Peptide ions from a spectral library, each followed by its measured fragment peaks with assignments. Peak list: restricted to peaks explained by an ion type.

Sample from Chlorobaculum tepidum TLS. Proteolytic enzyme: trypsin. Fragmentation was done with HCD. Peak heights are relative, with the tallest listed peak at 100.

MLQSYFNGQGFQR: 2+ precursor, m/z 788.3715
198.088 11 internal-QS-H2O
216.097 12 internal-QS
217.137 57 a2
242.150 11 internal-LQ
245.131 21 b2
373.190 14 b3
507.267 27 y4
657.305 13 y11-H2O^2
692.348 39 y6
806.389 49 y7
936.438 13 y8-NH3
953.458 92 y8
1116.524 53 y9
1186.528 15 y10-NH3
1203.554 100 y10
1314.586 24 y11-NH3
1331.616 30 y11
Assignment confidence: 99%

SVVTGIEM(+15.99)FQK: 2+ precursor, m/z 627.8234
183.113 4 internal-VT-H2O
187.108 100 b2
199.144 2 internal-VV
201.123 29 internal-VT
243.134 3 internal-IE
257.161 4 y2-H2O
258.145 10 y2-NH3
259.075 2 internal-EM(+15.99)-H2O
268.165 3 b3-H2O
275.172 6 y2
276.134 6 internal-FQ
277.085 4 internal-EM(+15.99)
286.176 20 b3
387.225 6 b4
390.170 3 internal-IEM(+15.99)
401.204 4 internal-TGIE
422.240 18 y3
423.170 5 internal-M(+15.99)FQ
426.234 5 b5-H2O
485.239 6 y8^2
505.277 10 y4-CH4SO
525.768 4 y9-H2O^2
569.276 16 y4
634.319 12 y5-CH4SO
680.308 5 y5-H2O
698.317 36 y5
747.400 7 y6-CH4SO
804.424 38 y7-CH4SO
811.401 19 y6
850.416 3 y7-H2O
868.422 72 y7
905.471 59 y8-CH4SO
951.458 4 y8-H2O
969.470 75 y8
1004.541 22 y9-CH4SO
1068.537 34 y9
Assignment confidence: 99%

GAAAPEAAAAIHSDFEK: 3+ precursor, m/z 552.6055
200.103 100 b3
214.119 11 internal-AAA
240.134 7 internal-AAP
243.145 15 a4
258.145 7 y2-H2O
271.140 17 b4
298.140 42 internal-APE
327.203 19 internal-AAAI
369.177 15 internal-AAPE
381.674 7 y6^2
423.222 11 y3
440.214 11 internal-PEAAA
511.251 18 internal-PEAAAA
544.773 9 y10^2
625.283 20 y5
693.338 21 y13^2
693.841 22 y13^2 isotope
762.341 33 y6
875.425 17 y7
946.461 20 y8
1017.499 19 y9
1088.537 17 y10
1159.572 31 y11
1288.615 10 y12
Assignment confidence: 99%

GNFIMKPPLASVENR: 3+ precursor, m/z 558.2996
289.162 15 y2
319.140 22 b3
379.234 6 internal-PPLA
418.204 16 y3
491.769 100 y9^2
517.272 13 y4
555.818 9 y10^2
604.305 39 y5
675.342 49 y6
982.531 68 y9
Assignment confidence: 99%

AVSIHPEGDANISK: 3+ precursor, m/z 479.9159
216.134 8 y2-H2O
234.145 31 y2
320.172 46 internal-SIH-H2O
338.182 52 internal-SIH
399.149 6 internal-PEGD
461.273 5 y4
465.731 13 y9^2
525.255 17 y10-H2O^2
532.309 14 y5
534.259 21 y10^2
584.232 24 internal-PEGDAN
634.318 14 y12^2
704.356 15 y7
833.399 13 y8
912.446 9 y9-H2O
930.453 100 y9
1067.521 6 y10
Assignment confidence: 99%